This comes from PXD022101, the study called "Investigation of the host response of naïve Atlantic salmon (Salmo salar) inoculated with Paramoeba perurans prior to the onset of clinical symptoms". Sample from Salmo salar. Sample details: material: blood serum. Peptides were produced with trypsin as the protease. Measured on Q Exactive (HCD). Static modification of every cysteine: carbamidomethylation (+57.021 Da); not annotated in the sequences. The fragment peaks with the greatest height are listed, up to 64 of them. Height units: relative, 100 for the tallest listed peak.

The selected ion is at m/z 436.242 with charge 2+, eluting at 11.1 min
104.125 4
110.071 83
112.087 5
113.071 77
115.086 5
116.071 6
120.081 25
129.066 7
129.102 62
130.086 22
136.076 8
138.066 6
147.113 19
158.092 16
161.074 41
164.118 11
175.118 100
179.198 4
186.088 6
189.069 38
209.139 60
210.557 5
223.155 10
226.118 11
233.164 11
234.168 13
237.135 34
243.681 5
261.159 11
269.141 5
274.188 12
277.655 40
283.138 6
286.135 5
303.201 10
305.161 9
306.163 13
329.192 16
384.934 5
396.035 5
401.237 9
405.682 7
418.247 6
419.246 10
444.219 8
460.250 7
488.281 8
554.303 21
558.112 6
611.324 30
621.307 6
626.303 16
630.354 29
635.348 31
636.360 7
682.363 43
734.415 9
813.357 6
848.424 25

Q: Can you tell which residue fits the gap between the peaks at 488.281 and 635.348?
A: Observed 147.067, residue mass 147.068, matched to phenylalanine (F).

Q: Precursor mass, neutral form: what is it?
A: It comes to 870.469 Da, via (m/z − 1.00728) × 2.

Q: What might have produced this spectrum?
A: HVFGQGVK
Assignment confidence: 99%
Alternatives: n/a

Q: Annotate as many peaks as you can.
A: [(110.071, "Imm-H"), (120.081, "Imm-F"), (129.102, "y1-H2O"), (130.086, "y1-NH3"), (147.113, "y1"), (209.139, "a2"), (237.135, "b2"), (303.201, "y3"), (488.281, "y5"), (626.303, "b6"), (635.348, "y6"), (734.415, "y7")]

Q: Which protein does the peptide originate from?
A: Coronin (COR1A, C0H959), residues 13 to 20.

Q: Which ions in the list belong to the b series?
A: b2 and b6.

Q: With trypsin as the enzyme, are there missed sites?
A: Zero missed sites.